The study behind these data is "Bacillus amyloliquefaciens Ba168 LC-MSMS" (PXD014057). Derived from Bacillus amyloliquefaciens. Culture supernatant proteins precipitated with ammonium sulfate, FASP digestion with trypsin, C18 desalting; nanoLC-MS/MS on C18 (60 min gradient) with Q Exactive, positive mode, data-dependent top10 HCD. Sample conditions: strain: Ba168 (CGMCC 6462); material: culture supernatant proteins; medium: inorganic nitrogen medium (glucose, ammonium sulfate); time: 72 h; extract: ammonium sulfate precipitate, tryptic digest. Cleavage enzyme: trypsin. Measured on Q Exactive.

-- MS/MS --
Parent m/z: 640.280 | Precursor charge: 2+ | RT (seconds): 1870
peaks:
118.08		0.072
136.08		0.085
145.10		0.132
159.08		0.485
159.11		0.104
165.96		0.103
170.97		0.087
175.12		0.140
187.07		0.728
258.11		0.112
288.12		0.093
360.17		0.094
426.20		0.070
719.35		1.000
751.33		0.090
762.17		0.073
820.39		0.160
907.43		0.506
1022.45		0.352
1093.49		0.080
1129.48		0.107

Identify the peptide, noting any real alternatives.
DAADSTPQFGDR
Estimated confidence: secure
Next best: none close

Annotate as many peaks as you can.
175.12  y1
719.35  y6
360.17  y6^2
820.39  y7
907.43  y8
1022.45  y9
1093.49  y10
187.07  b2
258.11  b3
159.08  a2